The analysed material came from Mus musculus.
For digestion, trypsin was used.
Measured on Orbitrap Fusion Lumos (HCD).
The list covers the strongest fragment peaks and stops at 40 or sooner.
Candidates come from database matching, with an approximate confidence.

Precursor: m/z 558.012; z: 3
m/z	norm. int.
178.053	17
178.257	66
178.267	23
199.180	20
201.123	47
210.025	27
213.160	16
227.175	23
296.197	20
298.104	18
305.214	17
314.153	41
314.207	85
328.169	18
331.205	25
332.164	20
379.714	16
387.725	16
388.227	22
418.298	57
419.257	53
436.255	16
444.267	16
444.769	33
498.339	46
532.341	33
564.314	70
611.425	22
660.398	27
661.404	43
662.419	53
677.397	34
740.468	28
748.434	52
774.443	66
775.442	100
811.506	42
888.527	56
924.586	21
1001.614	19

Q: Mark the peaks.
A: 498.339 y4 | 611.425 y5 +I | 740.468 y6 +E | 811.506 y7 +A | 924.586 y8 +L | 436.255 b1 +[+304.2071]-M | 564.314 b2 +Q | 677.397 b3 +L | 748.434 b4 +A | 305.214 intact tag

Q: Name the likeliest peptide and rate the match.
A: [+304.2071]-MQLALAEIPLLR, probability 99%

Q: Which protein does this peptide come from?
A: Putative GTP-binding protein 6 (Gtpbp6, Q3U6U5), residues 208 to 219.

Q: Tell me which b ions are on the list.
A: b1, b2, b3 and b4.

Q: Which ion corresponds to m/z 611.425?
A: The peak at m/z 611.425 belongs to y5, i.e. the last 5 residues (IPLLR), charge 1+.